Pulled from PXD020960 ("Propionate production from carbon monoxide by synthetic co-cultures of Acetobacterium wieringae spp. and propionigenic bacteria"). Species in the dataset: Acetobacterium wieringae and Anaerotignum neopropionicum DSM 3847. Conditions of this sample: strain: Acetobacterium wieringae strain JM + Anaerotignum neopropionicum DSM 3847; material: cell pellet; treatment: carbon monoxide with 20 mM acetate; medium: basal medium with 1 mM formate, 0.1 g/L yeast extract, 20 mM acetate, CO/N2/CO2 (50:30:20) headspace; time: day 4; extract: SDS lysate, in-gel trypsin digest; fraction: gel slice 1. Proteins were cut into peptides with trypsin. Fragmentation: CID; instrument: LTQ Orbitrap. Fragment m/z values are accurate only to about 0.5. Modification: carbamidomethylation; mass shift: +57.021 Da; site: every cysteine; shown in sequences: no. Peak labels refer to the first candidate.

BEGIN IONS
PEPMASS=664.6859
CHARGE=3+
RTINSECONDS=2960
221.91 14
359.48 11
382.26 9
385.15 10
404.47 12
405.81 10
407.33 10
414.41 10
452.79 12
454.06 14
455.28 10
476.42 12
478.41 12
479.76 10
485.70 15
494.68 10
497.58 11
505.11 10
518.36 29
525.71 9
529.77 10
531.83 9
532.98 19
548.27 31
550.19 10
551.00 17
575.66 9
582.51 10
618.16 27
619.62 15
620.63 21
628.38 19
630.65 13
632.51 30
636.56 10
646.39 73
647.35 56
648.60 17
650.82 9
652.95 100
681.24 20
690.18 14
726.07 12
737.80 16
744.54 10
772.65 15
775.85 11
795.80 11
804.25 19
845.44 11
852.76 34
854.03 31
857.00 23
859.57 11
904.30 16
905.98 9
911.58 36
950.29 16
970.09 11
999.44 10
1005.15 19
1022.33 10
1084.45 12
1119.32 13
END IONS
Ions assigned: 518.36: y4 | 1022.33: y8 | 775.85: y13++ | 854.03: y15++ | 911.58: y16++ | 385.15: b4 | 485.70: b10++ | 737.80: b14++ | 744.54: y6 or b8 | 859.57: y7 or b16++
Sequence: GLDVGSSQIIYDLLNEQK
Conf.: secure
PTMs: none
Elemental formula: C87H142N22O31
Calculated mass: 1991.0211 Da
Mass error: +7.4 ppm
Cleavages seen: 6 of 17
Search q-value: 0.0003
Measured neutral mass: 1991.036 Da
Order taken from the database: G1-L2, S6-I10, Y11-L14, N15-K18